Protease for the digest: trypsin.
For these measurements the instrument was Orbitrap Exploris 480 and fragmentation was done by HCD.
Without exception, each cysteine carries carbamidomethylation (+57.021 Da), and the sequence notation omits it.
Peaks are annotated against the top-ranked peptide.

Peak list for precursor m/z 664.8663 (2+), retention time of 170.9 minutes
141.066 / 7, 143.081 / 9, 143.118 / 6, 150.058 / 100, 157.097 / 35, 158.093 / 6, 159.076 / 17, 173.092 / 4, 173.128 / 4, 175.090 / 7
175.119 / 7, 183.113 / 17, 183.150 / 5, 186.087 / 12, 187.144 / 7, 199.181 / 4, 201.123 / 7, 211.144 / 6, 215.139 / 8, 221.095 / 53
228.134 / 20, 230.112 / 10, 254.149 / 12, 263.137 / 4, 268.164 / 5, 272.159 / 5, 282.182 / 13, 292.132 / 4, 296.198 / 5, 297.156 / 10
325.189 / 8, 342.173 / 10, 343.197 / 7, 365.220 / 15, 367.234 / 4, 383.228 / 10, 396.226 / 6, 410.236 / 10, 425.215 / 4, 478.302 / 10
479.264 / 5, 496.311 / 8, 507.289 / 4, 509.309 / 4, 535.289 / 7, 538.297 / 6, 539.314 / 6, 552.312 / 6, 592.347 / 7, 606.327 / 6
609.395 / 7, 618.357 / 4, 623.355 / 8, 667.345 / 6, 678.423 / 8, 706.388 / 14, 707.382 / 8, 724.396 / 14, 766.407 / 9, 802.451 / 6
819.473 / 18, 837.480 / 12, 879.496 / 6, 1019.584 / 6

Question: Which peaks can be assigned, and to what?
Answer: y1 +M 150.058 | y2 +A 221.095 | y3 +A 292.132 | y7 706.388 | b2 +GV 157.097 | b3 +A 228.134 | b4 +N 342.173 | b6 +PL 552.312 | b7 +A 623.355 | b8 +T 724.396 | b9 +I 837.480 | b6-NH3 535.289 | b7-NH3 606.327 | b9-H2O 819.473 | b11-H2O 1019.584 | SA-H2O internal 141.066 | AA internal 143.081 | AN-CO internal 158.093 | SA internal 159.076 | AT internal 173.092 | LS-CO internal 173.128 | LS-H2O internal 183.113 | PL-CO internal 183.150 | AN internal 186.087 | TI-CO internal 187.144 | LS internal 201.123 | PL internal 211.144 | TI internal 215.139 | SAA internal 230.112 | LSA-H2O internal 254.149 | LSA internal 272.159 | PLA internal 282.182 | NPL internal 325.189 | LSAA internal 343.197 | PLAT internal 383.228 | ANPL internal 396.226 | PLATI internal 496.311 | PLATIL internal 609.395

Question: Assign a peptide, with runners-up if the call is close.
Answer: GVANPLATILSAAM
Confidence: 99%

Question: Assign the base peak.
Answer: m/z: 150.058 | Ion: y1 | Description: the last residue (M), charge 1+

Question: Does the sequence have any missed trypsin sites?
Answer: No missed sites.

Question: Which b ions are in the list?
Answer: b2, b3, b4, b6, b7, b8 and b9.

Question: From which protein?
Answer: 3-isopropylmalate dehydrogenase (leuB, Q1LKH7), residues 289 to 302.